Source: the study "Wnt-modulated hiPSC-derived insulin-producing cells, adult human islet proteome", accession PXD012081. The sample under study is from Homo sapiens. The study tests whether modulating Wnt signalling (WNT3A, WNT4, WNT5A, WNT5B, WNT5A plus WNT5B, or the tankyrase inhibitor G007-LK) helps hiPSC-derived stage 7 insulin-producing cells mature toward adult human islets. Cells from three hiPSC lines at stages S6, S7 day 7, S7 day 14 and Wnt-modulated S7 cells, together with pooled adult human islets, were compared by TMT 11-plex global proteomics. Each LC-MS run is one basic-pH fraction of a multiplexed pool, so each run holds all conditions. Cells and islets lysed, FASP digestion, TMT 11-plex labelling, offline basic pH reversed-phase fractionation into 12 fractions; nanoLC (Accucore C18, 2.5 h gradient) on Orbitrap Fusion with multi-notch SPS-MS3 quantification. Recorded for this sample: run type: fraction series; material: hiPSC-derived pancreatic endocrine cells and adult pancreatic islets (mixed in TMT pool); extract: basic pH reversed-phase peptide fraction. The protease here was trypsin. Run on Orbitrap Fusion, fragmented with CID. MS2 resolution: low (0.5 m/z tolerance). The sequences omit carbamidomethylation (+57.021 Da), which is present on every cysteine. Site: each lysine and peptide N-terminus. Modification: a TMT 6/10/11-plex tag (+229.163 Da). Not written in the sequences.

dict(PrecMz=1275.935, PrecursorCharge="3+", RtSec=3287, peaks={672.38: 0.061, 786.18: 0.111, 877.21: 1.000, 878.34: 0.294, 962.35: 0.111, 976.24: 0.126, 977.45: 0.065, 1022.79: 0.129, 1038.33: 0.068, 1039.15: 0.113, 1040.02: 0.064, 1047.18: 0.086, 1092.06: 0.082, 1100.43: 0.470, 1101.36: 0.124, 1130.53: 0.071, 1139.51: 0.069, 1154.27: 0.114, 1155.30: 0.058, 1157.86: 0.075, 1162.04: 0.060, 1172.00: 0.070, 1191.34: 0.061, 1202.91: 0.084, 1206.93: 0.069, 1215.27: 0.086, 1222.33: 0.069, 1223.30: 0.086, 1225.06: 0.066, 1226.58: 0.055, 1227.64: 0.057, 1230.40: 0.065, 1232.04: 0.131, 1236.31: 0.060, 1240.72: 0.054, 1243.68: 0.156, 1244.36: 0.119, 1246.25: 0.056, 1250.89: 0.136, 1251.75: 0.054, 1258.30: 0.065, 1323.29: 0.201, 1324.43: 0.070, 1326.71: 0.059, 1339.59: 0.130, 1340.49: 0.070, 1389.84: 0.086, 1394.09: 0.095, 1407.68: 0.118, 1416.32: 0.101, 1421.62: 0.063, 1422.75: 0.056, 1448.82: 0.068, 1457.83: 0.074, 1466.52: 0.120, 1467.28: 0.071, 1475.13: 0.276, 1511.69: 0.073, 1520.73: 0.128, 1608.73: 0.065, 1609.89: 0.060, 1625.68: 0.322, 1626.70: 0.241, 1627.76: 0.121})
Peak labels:
877.21: y6
976.24: y7
1047.18: y8
1421.62: y12
1100.43: y20(2+)
1215.27: y22(2+)
1243.68: y23(2+)
1394.09: y26(2+)
786.18: b5
1039.15: b8
1154.27: b9
1625.68: b14
1038.33: b19(2+)
1202.91: b22(2+)
1389.84: b26(2+)
1339.59: b11 or b25(2+)
878.34: y6 iso1
1040.02: b8 iso1
1155.30: b9 iso1
1422.75: y12 iso1
1626.70: b14 iso1
Best hit: NAEQNGPVDGQGDNPGPQAAEQGTDTAVPSDSDK at M+1
Match probability: 65%
Other possibilities: NAEQNGPVDGQGDN(deam)PGPQAAEQGTDTAVPSDSDK, 10%; NAEQN(deam)GPVDGQGDNPGPQAAEQGTDTAVPSDSDK, 5%
Protein: Heat shock 70 kDa protein 4 (HSPA4, P34932)